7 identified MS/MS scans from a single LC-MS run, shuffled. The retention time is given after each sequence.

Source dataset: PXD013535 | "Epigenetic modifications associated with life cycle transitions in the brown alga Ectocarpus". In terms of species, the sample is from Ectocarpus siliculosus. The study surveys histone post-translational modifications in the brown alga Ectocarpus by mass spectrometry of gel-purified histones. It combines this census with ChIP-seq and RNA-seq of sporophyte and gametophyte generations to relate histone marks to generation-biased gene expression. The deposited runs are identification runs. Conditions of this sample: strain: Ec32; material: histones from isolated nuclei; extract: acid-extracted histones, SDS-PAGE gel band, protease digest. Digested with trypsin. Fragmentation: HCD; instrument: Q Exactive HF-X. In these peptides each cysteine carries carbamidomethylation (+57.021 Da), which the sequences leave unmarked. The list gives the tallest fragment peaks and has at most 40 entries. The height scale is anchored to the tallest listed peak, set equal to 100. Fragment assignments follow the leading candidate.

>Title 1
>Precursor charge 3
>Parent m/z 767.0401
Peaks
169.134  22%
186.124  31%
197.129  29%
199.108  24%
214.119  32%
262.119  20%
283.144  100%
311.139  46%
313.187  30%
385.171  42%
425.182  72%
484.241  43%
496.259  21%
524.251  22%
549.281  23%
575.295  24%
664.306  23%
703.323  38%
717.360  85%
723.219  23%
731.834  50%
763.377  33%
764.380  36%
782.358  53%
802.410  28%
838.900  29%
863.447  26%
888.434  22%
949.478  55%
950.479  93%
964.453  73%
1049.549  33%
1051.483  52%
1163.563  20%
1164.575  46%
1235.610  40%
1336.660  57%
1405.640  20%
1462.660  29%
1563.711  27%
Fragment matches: {"y5+": 575.295, "y8+ +PYE": 964.453, "y9+ +S": 1051.483, "y12+ +PEQ": 1405.640, "y12++": 703.323, "y13+ +G": 1462.660, "y13++": 731.834, "y14+ +T": 1563.711, "y14++": 782.358, "y15++ +I": 838.900, "y16++ +V": 888.434, "b2+ +YF": 311.139, "b3+ +N": 425.182, "b4+ +V": 524.251, "a2+": 283.144, "a4+": 496.259, "int(NV-CO)": 186.124, "int(NV)": 214.119, "int(FN)": 262.119, "int(NVV)": 313.187, "int(TGPE)": 385.171}
Ranking:
1) YFNVVITGPEQSPYEHGSFK 0.99
Apparently also in the isolation window: VPTADVSVVDLTCR/2 at m/z 766.39, with b2+ 197.129, b5+ 484.241, y4+ 549.281, y5+ 664.306, y6+ 763.377, y8+ 949.478
Recorded at 64.0 min

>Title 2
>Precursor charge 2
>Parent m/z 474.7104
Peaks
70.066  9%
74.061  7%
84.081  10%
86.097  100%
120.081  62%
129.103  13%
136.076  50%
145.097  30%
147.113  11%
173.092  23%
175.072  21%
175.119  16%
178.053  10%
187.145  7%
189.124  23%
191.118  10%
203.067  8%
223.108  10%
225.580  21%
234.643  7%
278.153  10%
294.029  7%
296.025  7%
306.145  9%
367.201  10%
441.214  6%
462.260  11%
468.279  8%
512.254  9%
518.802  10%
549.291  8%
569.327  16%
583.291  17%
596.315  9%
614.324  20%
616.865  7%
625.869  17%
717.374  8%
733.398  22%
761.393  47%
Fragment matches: {"y1+ +K": 147.113, "y2+ +M": 278.153, "y3+ +Y": 441.214, "y4+ +A": 512.254, "y5+ +A": 583.291, "b2+ +DS": 203.067, "y1-H2O+": 129.103, "a2+": 175.072, "immonium K-NH3": 84.081, "immonium Y": 136.076}
Ranking:
1) DSYAAYMK 0.99
Recorded at 41.1 min

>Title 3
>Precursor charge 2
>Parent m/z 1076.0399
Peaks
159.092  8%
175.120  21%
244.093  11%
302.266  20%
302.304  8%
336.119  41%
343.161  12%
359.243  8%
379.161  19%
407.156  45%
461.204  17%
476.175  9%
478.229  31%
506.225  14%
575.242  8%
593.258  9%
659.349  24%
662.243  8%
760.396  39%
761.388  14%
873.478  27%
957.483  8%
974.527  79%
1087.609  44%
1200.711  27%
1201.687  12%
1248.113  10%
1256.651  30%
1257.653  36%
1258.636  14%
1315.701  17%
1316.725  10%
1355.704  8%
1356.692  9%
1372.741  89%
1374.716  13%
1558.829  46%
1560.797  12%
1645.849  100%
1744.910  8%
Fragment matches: {"y1+ +R": 175.120, "y3+ +AI": 359.243, "y6+ +GNE": 659.349, "y7+ +T": 760.396, "y8+ +L": 873.478, "y9+ +T": 974.527, "y10+ +I": 1087.609, "y13+ +GDL": 1372.741, "y14+ +W": 1558.829, "y15+ +S": 1645.849, "y16+ +V": 1744.910, "b3+ +YGD": 336.119, "b4+ +A": 407.156, "b5+ +V": 506.225, "b6+ +S": 593.258, "y13-NH3+": 1355.704, "b6-H2O+": 575.242, "a4+": 379.161, "a5+": 478.229, "int(NE)": 244.093, "int(GDAV)": 343.161, "immonium W": 159.092}
Ranking:
1) YGDAVSWGDLITLTGNEAIR 0.99
Recorded at 94.9 min

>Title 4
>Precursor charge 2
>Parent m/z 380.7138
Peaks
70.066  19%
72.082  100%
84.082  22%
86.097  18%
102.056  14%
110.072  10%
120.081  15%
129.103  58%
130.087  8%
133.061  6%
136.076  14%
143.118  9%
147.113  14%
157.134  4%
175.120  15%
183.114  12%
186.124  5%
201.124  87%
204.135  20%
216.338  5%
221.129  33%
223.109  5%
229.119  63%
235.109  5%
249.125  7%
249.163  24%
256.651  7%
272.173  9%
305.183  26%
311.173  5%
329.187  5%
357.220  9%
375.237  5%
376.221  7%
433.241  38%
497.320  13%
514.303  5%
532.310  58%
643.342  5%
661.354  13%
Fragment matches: {"y1+ +K": 147.113, "y2+ +G": 204.135, "y3+ +T": 305.183, "y4+ +A": 376.221, "y5+ +G": 433.241, "y6+ +V": 532.310, "y7+ +E": 661.354, "b2+ +VE": 229.119, "y1-H2O+": 129.103, "y1-NH3+": 130.087, "y2-H2O+": 186.124, "y6-H2O+": 514.303, "y7-H2O+": 643.342, "a2+": 201.124, "immonium V": 72.082, "immonium K-NH3": 84.082, "immonium E": 102.056}
Ranking:
1) VEVGATGK 0.99
Recorded at 20.5 min

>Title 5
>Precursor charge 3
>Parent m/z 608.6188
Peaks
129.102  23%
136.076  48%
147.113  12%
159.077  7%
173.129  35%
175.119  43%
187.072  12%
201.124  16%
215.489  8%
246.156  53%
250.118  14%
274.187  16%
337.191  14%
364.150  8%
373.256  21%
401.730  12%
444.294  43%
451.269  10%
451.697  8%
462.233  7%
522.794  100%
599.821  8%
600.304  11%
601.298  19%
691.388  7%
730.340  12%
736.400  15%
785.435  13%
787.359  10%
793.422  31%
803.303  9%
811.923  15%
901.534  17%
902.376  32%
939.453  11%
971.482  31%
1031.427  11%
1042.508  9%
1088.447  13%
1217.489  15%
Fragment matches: {"y1+ +R": 175.119, "y2+ +V": 274.187, "y3+ +V": 373.256, "y4+ +A": 444.294, "y6+ +EY": 736.400, "y7+ +G": 793.422, "b5+": 601.298, "b6+ +E": 730.340, "b7+ +G": 787.359, "b8++ +D": 451.697, "b9+ +E": 1031.427, "b10+ +G": 1088.447, "b11+ +E": 1217.489, "int(EG-CO)": 159.077, "int(EG)": 187.072, "int(EYA)": 364.150, "immonium Y": 136.076}
Ranking:
1) VSREEEGDEGEYAVVR 0.99
Recorded at 34.3 min

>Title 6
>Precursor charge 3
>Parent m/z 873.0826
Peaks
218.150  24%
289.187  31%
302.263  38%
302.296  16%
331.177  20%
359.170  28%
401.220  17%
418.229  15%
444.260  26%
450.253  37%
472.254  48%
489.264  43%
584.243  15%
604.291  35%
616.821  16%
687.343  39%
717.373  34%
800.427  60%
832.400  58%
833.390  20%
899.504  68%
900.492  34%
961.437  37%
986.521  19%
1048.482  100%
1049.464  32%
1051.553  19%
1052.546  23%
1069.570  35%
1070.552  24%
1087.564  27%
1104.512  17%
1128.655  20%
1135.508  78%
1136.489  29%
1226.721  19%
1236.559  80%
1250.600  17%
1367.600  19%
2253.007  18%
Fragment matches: {"y2+ +AK": 218.150, "y3+ +A": 289.187, "y4+ +E": 418.229, "y5+ +A": 489.264, "y6+ +D": 604.291, "y7+ +L": 717.373, "y8+ +D": 832.400, "y9+ +E": 961.437, "y10+ +S": 1048.482, "y11+ +S": 1135.508, "y12+ +T": 1236.559, "y13+ +M": 1367.600, "b4+": 359.170, "b5+ +I": 472.254, "b7+ +SQ": 687.343, "b8+ +L": 800.427, "b9+ +V": 899.504, "b10+ +S": 986.521, "b11+ +T": 1087.564, "b11-H2O+": 1069.570, "b11-NH3+": 1070.552, "a4+": 331.177, "a5+": 444.260}
Ranking:
1) PGGFISQLVSTYMTSSEDLDAEAAK 0.99
Recorded at 101.7 min

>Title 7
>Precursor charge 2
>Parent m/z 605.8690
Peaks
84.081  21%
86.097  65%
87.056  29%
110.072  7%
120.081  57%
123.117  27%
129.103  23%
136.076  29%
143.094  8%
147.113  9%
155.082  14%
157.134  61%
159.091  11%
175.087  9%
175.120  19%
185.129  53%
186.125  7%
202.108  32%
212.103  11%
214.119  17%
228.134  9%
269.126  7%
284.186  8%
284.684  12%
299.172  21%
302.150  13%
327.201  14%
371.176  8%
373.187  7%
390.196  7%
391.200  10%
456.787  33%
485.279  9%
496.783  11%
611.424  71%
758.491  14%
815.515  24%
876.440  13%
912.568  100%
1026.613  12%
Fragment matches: {"y1+ +R": 175.120, "y5+": 611.424, "y6+ +F": 758.491, "y7+ +G": 815.515, "y8+ +P": 912.568, "y8++": 456.787, "y9+ +N": 1026.613, "b2+ +AL": 185.129, "b3+ +N": 299.172, "a2+": 157.134, "int(PG)": 155.082, "int(NP)": 212.103, "int(LN)": 228.134, "int(NPG)": 269.126, "int(PGF)": 302.150, "immonium L/I": 86.097, "immonium N": 87.056, "immonium F": 120.081}
Ranking:
1) ALNPGFPILLR 0.99
Recorded at 79.7 min